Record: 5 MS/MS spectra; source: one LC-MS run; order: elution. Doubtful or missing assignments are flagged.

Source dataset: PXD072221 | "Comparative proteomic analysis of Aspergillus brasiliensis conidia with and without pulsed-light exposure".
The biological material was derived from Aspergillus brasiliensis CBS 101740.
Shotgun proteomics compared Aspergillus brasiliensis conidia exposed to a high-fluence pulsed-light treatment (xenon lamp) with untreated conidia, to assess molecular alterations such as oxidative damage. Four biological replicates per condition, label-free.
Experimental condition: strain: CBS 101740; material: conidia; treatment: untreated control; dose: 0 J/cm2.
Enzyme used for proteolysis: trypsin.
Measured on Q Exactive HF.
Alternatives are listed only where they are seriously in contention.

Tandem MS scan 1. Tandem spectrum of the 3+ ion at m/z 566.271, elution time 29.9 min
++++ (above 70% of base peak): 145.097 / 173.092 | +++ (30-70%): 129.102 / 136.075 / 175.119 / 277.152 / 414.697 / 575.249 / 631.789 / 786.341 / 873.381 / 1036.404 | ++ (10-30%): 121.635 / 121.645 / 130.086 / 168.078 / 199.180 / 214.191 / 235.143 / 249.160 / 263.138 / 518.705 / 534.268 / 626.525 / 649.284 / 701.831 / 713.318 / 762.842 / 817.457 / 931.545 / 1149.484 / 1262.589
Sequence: TAVYLIM(diox)SHDSSQGR
Probability correct: 90%
What each peak is: 136.075: immonium Y, 145.097: a2, 173.092: b2, 175.119: y1, 235.143: int VY-28, 249.160: int YL-28, 263.138: int VY, 277.152: int YL, 518.705: y9(2+), 534.268: y5, 575.249: y10(2+), 631.789: y11(2+), 649.284: y6, 713.318: y12(2+), 762.842: y13(2+), 786.341: y7, 873.381: y8, 1036.404: y9, 1149.484: y10, 1262.589: y11

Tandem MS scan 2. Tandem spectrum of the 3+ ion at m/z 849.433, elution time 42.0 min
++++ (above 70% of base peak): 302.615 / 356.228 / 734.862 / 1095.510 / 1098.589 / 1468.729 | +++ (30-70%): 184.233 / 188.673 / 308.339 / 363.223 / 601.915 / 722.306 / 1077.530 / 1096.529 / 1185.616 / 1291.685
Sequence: KAGVPAYQFDPDASPEDKGAAALAR picked at isotope +1
Probability correct: 60%
What each peak is: 356.228: b4, 722.306: int PAYQFD, 734.862: y15(2+), 1077.530: b10, 1095.510: y21(2+), 1098.589: y11, 1185.616: y12, 1468.729: y15

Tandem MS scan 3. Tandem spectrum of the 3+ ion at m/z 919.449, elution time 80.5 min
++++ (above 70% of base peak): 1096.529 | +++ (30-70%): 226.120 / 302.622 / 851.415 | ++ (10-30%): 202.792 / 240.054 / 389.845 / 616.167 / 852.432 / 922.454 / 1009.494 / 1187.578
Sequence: SSPQPM(ox)TSELLTEQISSASLEFAER picked at isotope +2
Probability correct: 55%
What each peak is: 226.120: int PQ, 851.415: y7, 922.454: y8, 1009.494: y9, 1096.529: y10, 1187.578: b11

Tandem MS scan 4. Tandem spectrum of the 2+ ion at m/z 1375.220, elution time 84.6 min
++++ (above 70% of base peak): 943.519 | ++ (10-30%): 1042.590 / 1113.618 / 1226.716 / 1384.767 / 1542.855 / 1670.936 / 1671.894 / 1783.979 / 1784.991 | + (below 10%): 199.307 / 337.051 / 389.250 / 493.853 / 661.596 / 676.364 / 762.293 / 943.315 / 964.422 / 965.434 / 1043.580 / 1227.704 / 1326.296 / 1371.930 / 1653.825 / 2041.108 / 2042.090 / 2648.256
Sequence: LSYDEVDAAIQGTSALAVPGITADTLR picked at isotope +2
Probability correct: 60%
Lower-ranked matches: LSYDEVDAAIQ(deam)GTSALAVPGITADTLR picked at isotope +1 (prob. 30%)
What each peak is (first sequence): 389.250: y3, 676.364: y6, 943.519: y9, 964.422: b9, 965.434: b9 isotope, 1042.590: y10, 1113.618: y11, 1226.716: y12, 1384.767: y14, 1542.855: y16, 1670.936: y17, 1783.979: y18, 1784.991: y18 isotope, 2041.108: y21

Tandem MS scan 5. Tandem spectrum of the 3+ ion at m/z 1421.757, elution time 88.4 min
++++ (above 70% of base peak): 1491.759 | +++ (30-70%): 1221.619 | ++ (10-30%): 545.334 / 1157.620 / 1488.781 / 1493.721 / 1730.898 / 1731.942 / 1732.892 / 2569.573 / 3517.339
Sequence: RVLYAATM(ox)LADPGILEPIFNVEIQVPEQAMGGIYGVLTR picked at isotope +2
Probability correct: 55%
What each peak is: 545.334: y5, 1157.620: b11-64, 1221.619: b11, 1488.781: b14, 1491.759: y14, 1730.898: b16